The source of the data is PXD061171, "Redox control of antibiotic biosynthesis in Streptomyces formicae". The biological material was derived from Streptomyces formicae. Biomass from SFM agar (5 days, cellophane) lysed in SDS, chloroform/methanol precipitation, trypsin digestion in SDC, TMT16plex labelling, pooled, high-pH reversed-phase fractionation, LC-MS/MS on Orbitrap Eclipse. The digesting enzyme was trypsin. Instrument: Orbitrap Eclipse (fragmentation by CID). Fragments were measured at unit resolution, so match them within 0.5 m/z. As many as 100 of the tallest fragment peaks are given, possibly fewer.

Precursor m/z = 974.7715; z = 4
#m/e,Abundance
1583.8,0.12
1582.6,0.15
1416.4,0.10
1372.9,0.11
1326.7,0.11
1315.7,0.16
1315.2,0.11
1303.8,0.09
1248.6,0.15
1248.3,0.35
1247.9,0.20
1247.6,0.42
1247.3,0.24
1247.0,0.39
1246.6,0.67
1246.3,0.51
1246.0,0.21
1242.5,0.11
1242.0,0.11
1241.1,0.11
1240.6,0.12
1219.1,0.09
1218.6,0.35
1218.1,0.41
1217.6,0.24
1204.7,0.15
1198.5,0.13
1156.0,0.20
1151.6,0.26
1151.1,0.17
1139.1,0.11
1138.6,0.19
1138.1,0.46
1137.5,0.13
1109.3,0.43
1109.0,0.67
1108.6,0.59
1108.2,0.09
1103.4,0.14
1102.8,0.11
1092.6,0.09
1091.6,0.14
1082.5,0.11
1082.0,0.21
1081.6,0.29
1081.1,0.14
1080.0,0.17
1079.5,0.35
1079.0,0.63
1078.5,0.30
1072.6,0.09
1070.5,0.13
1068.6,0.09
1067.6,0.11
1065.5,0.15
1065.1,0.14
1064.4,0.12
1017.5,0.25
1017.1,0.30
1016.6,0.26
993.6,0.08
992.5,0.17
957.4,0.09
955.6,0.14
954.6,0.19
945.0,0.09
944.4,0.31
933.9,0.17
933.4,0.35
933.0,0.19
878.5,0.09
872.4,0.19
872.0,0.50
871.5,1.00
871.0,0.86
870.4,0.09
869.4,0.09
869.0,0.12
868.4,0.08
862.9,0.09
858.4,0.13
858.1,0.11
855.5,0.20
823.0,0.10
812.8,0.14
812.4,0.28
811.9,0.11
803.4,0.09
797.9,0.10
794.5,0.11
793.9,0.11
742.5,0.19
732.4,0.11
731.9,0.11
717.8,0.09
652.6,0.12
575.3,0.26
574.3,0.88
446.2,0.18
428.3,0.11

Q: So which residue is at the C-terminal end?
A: Arginine [R].

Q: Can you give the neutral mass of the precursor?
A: 3895.057 Da, where the mass equals 4 times (m/z − 1.00728).

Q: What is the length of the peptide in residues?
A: 32 residues.

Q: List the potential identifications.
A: [TMTpro]-PGDPALVLSNGHC[Carbamidomethyl]LESGFPGPGEVLVNK[TMTpro]PSSR
Confidence: almost certain

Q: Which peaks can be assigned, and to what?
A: y4 = 446.2, y5 = 878.5, y6 = 992.5, y7 = 1091.6, y8 = 1204.7, y9 = 1303.8, y9(2+) = 652.6, y17(2+) = 1017.1, y19(2+) = 1138.1, y20(2+) = 1218.1, y29(3+) = 1108.6, b3 = 574.3, b5 = 742.5, b6 = 855.5, b7 = 954.6, b8 = 1067.6, b12(2+) = 731.9, b13(2+) = 811.9, b15(2+) = 933.4, b18(2+) = 1079.0, y14(2+) or y22-H2O(3+) = 871.0, b3 isotope = 575.3, b7 isotope = 955.6, y6 isotope = 993.6, y7 isotope = 1092.6

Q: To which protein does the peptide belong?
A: Serine protease (KY5_5120, A0A291QF06), residues 61 to 92.

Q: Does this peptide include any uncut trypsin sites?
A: No site was missed.